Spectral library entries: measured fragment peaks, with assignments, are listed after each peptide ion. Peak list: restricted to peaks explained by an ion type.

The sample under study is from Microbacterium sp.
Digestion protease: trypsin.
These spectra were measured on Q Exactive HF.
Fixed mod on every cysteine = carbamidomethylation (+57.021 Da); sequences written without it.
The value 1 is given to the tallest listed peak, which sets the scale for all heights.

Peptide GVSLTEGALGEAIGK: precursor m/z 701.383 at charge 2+
129.1024 ... 0.804 = a2, 157.0970 ... 0.446 = b2, 173.1290 ... 0.414 = int. SL-CO, 201.1232 ... 0.151 = int. SL, 204.1343 ... 0.660 = y2, 226.1185 ... 0.225 = b3-H2O, 244.1290 ... 0.520 = b3, 317.2197 ... 0.131 = y3,
388.2554 ... 0.378 = y4, 574.3223 ... 0.553 = y6, 687.4036 ... 0.381 = y7, 815.4594 ... 1.000 = y9, 944.5065 ... 0.554 = y10, 1045.5555 ... 0.806 = y11
Confidence: 0.99

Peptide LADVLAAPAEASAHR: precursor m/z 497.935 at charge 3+
157.1334 ... 0.502 = a2, 169.0971 ... 0.130 = int. AP, 175.1195 ... 0.172 = y1, 185.1284 ... 0.415 = b2, 187.1074 ... 0.143 = int. DV-CO, 213.1589 ... 0.152 = int. VL, 215.1036 ... 0.152 = int. DV, 300.1559 ... 1.000 = b3,
371.2286 ... 0.182 = a4, 399.2233 ... 0.781 = b4, 541.2791 ... 0.187 = y5, 670.3240 ... 0.195 = y6, 741.3581 ... 0.251 = y7, 838.4083 ... 0.893 = y8
Confidence: 0.99